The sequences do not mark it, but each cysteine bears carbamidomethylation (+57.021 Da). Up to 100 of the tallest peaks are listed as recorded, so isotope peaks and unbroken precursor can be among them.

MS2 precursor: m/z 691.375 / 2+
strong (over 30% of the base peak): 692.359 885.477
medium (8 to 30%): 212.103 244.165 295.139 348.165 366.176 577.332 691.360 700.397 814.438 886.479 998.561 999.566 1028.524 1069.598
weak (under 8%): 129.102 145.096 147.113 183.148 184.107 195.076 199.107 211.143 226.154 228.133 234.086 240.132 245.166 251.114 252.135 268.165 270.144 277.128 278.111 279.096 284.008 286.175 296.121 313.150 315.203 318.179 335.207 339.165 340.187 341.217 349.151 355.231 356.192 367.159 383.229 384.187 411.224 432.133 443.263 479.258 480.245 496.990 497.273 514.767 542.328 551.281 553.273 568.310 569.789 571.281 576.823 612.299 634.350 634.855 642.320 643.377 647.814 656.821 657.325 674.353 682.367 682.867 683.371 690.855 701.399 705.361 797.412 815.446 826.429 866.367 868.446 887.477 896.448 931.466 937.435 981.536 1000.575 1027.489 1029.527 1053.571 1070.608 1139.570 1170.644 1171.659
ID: NPTALANGTVQAPK
Conf.: confident
Elemental formula: C59H100N18O20
Calculated mass: 1380.7361 Da
Organism: Homo sapiens
Neutral mass: 1380.735 Da
Residues the ladder does not order: none
Peaks accounted for:
129.102: y(1)-H2O
147.113: y(1)
184.107: a(2)
195.076: b(2)-NH3
199.107: internal PT
212.103: b(2)
226.154: y(2)-H2O
228.133: internal VQ
244.165: y(2)
245.166: y(2) isotope
252.135: internal PTA-H2O
268.165: internal TAL-H2O
270.144: internal PTA
286.175: internal TAL
295.139: b(3)-H2O
296.121: b(3)-NH3
313.150: b(3)
315.203: y(3)
356.192: a(4)
366.176: b(4)-H2O
367.159: b(4)-NH3
383.229: internal PTAL
384.187: b(4)
443.263: y(4)
479.258: b(5)-H2O
480.245: b(5)-NH3
497.273: b(5)
542.328: y(5)
551.281: b(6)-NH3
568.310: b(6)
576.823: y(12)-H2O++
634.350: y(13)++
634.855: y(13)++ isotope
643.377: y(6)
682.367: precursor-H2O++
682.867: precursor-H2O++ isotope
683.371: precursor-H2O++ 2nd isotope
700.397: y(7)
701.399: y(7) isotope
797.412: y(8)-NH3
814.438: y(8)
815.446: y(8) isotope
868.446: y(9)-NH3
885.477: y(9)
886.479: y(9) isotope
887.477: y(9) 2nd isotope
981.536: y(10)-NH3
998.561: y(10)
999.566: y(10) isotope
1000.575: y(10) 2nd isotope
1069.598: y(11)
1070.608: y(11) isotope
1170.644: y(12)

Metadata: The sample originates from Homo sapiens. Peptides were fragmented with HCD.